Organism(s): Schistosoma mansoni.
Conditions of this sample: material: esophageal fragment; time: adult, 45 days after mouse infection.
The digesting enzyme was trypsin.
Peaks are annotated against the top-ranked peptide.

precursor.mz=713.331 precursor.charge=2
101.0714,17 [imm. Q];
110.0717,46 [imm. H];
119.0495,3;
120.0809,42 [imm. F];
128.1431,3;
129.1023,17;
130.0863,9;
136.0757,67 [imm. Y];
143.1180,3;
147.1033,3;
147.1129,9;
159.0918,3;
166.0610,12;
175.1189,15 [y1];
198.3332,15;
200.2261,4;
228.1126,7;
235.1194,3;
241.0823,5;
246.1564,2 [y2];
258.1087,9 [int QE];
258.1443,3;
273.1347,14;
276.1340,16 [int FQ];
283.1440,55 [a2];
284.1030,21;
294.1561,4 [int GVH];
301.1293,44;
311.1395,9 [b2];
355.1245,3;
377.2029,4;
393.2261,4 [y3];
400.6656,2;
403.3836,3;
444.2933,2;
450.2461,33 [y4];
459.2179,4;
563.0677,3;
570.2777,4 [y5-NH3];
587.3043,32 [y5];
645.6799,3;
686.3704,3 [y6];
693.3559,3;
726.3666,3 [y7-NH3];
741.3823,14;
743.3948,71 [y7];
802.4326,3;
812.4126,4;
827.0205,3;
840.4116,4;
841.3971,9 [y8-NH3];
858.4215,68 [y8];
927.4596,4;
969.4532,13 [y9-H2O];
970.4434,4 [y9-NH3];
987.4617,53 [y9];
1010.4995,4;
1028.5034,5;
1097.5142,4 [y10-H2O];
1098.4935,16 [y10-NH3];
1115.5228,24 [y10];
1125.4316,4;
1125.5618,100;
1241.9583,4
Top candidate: YFQEN(deam)GVHGFAR (high, 99%)
Modifications: deamidation on N5
Chemical formula: C65H88N18O19
Intensity explained: 64%
Observed mass: 1424.647 Da